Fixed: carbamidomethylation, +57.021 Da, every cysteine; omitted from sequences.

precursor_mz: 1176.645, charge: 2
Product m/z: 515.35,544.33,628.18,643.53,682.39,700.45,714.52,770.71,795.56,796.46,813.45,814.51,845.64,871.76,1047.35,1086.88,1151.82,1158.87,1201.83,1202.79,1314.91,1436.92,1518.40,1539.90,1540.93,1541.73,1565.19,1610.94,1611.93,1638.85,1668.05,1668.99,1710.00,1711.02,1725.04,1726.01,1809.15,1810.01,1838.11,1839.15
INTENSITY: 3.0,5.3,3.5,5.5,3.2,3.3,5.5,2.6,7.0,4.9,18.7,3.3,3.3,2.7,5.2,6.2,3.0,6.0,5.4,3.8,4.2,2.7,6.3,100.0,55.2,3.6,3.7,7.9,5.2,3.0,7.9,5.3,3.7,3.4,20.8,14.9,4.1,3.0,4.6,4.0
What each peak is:
ion	m/z
y5	544.33
y6 +V	643.53
y8 +MA	845.64
y10 +LQ	1086.88
y11 +D	1201.83
y12 +L	1314.91
y14 +PQ	1539.90
y14 2+	770.71
y16 +GA	1668.05
y17 +G	1725.04
y18 +L	1838.11
b5	515.35
b9	813.45
b12 +PQL	1151.82
b16	1638.85
b17 +A	1710.00
b18 +V	1809.15
b9-H2O	795.56
b9 13C	814.51
y11 13C	1202.79
y14 13C	1540.93
y16 13C	1668.99
b17 13C	1711.02
y17 13C	1726.01
b18 13C	1810.01
y18 13C	1839.15
Best candidate: LAMAQLGGAPQLDLQMAVVNALK [almost certain]
Modified residues: none | Elemental formula: C103H178N28O30S2 | Share of listed intensity explained: 83% | Bond coverage: 11 of 22 | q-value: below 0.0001 | Protein match: Iron-sulfur cluster carrier protein (NWMN_2067, A0A0H3K9T9) | Protein's organism: Staphylococcus aureus | Residues the ladder does not order: L1-Q5, G8-A9, P10-Q11, L14-Q15, V19-K23

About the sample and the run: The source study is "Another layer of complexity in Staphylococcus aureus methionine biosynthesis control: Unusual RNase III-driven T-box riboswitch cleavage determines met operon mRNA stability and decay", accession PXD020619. Source species: Staphylococcus aureus subsp. aureus str. Newman. Conditions of this sample: strain: Newman; material: cells; medium: chemically defined medium without methionine; treatment: methionine addition after methionine deprivation; dose: 10 mM methionine; time: 240 min after methionine addition; method: Orbitrap Elite, label-free. The peptides result from digestion with trypsin. Fragmented by CID. Fragment masses are of low resolution, good to about 0.5 m/z.